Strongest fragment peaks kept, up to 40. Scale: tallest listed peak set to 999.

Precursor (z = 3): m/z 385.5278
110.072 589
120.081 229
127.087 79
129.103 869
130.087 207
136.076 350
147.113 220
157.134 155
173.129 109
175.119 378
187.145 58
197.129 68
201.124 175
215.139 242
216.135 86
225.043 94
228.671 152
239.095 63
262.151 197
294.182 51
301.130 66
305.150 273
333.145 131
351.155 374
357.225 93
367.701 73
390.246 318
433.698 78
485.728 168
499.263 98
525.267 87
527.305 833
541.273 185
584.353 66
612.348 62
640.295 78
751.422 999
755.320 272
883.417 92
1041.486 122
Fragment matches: 147.113 y1 +K; 294.182 y2 +F; 525.267 y5 +GSS; 640.295 y6 +D; 755.320 y7 +D; 883.417 y8 +K; 485.728 y9++ +S; 1041.486 y10 +A; 129.103 y1-H2O; 130.087 y1-NH3; 433.698 y8-NH3++; 157.134 a2; 120.081 immonium F
Putative peptide: LASKDDGSSFK (secure, 99%)
Molecular formula: C49H79N13O19; Monoisotopic mass: 1153.5615 Da; Precursor mass error: +0.0 ppm; Explained intensity: 30%; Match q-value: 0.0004; From protein: Replication factor C subunit 1 (Rfc1, P35601); Protein positions: 619-629; Organism: Mus musculus; Precursor neutral mass: 1153.562 Da

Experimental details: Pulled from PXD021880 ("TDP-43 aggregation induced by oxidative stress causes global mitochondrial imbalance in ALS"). The sample was prepared from Mus musculus. The proteins had been digested by trypsin. Tandem mass spectra were obtained on Q Exactive HF. The peak lists were processed by MaxQuant, which moves fragments of known charge to their 1+ m/z.